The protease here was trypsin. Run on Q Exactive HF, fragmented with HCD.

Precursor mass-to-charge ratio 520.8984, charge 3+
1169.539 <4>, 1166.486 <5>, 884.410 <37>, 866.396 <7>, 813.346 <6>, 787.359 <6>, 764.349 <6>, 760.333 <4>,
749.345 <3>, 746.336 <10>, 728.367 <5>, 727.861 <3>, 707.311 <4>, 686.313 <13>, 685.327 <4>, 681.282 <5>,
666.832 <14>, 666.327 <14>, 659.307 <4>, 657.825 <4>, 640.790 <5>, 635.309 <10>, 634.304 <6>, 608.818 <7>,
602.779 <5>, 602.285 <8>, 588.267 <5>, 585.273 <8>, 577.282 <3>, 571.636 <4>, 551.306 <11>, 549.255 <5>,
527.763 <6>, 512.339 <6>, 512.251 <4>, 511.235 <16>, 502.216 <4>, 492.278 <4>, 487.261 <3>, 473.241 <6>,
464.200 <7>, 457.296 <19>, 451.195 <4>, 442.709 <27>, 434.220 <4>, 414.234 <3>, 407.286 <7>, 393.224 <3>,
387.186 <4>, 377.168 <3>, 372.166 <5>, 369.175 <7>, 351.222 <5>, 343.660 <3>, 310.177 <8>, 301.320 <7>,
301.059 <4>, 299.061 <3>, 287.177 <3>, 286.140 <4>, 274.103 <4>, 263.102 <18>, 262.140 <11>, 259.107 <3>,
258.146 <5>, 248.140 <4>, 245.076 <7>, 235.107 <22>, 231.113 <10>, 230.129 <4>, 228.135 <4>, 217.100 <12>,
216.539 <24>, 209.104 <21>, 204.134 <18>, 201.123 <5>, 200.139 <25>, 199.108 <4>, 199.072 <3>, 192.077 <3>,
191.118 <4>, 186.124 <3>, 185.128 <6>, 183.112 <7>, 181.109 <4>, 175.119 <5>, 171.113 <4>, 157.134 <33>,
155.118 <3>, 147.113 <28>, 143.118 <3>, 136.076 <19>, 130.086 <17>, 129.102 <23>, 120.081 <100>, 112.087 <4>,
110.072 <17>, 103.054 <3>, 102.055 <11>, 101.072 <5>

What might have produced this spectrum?
FDEN[Deamidated]GLPTHDTEGK 99%

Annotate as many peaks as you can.
* 120.081 = immonium F
* 884.410 = y8+
* 147.113 = y1+
* 442.709 = y8++
* 129.102 = y1-H2O+
* 235.107 = a2+
* 209.104 = y4-NH3++
* 263.102 = b2+
* 204.134 = y2+
* 110.072 = immonium H
* 130.086 = y1-NH3+
* 686.313 = y6+
* 102.055 = immonium E
* 585.273 = y11++
* 866.396 = y8-H2O+
* 787.359 = y7+
* 527.763 = y10++
* 640.790 = y12-H2O++
* 681.282 = internal PTHDTE
* 549.255 = y5+
* 286.140 = internal N[Deamidated]GL
* 434.220 = y4+
* 707.311 = y13++
* 1169.539 = y11+
* 451.195 = internal PTHD
* 186.124 = y2-H2O+
* 343.660 = y6++